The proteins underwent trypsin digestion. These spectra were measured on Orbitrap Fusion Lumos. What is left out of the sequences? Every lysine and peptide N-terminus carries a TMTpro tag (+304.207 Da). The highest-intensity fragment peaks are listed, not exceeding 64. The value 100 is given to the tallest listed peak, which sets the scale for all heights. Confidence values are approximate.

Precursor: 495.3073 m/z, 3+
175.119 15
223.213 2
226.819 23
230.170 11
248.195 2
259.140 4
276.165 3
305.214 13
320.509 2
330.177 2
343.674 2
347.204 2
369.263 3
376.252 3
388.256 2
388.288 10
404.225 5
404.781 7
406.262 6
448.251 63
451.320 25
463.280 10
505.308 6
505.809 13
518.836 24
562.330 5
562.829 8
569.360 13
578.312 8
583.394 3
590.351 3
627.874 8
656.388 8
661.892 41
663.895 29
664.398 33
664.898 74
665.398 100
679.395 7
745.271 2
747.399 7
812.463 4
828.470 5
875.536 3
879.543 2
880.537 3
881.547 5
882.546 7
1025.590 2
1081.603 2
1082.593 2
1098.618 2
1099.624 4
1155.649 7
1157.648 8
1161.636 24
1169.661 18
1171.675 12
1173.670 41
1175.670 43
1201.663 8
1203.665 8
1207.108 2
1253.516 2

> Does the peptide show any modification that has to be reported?
No, there is none to report.

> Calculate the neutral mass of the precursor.
The m/z less the proton mass (1.00728), all multiplied by 3, is 1482.900 Da.

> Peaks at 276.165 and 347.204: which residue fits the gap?
The gap comes to 71.039. The residue that fits is alanine (A), residue mass 71.037.

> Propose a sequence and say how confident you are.
KAIDTATR
Match probability: 0.99

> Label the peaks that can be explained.
| m/z | ion |
|---|---|
| 175.119 | y1 |
| 276.165 | y2 |
| 347.204 | y3 |
| 448.251 | y4 |
| 747.399 | y7 |
| 369.263 | b1++ |
| 404.781 | b2++ |
| 518.836 | b4++ |
| 569.360 | b5++ |
| 259.140 | y2-NH3 |
| 330.177 | y3-NH3 |
| 305.214 | cleaved tag |

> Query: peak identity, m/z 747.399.
The ion observed at m/z 747.399 is y7. It represents the last 7 residues (AIDTATR), charge 1+.